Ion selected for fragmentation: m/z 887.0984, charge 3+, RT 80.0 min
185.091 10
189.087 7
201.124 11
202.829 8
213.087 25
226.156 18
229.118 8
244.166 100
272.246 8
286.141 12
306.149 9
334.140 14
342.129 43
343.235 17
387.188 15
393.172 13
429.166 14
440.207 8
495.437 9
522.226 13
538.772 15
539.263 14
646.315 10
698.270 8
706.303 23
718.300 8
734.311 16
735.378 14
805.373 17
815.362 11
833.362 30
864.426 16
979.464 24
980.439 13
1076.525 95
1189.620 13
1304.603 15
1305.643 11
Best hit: STFGEYGLGTATGIDLPDESTGFVPK (high)
Molecular formula: C119H179N27O42
Precursor error: +1.2 ppm
Matched intensity: 65%
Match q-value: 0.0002
Precursor neutral mass: 2658.273 Da
Stretches of unproven order: S1-T2, F3-G4, Y6-D15, D18-F23, P25-K26
Peak annotations: 244.166 y2; 1076.525 y10; 342.129 int. PDE; 213.087 int. PD; 979.464 y9; 226.156 y2-H2O; 343.235 y3; 387.188 int. TGID; 538.772 y10++; 429.166 int. PDES; 334.140 int. FGE; 393.172 b4; 522.226 b5; 1189.620 y11; 286.141 int. GID; 201.124 int. ID-CO; 185.091 int. PD-CO; 229.118 int. ID; 189.087 b2

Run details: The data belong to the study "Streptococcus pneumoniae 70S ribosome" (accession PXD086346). The sample analysed here came from Streptococcus pneumoniae TIGR4. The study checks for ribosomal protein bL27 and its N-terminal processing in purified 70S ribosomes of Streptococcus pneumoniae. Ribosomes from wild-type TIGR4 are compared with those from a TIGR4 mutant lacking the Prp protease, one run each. Purified 70S ribosomes were lysed in LDS buffer with nuclease. 20 µg of protein was run partway into a 10% Bis-Tris gel and Coomassie stained. Each lane was cut into three slices and digested with trypsin. LC-MS/MS on a Q Exactive HF. Recorded for this sample: strain: TIGR4; material: purified 70S ribosome; genotype: wild type; extract: in-gel trypsin digest, three gel slices. Enzymatic digestion was performed using trypsin. MS instrument: Q Exactive HF.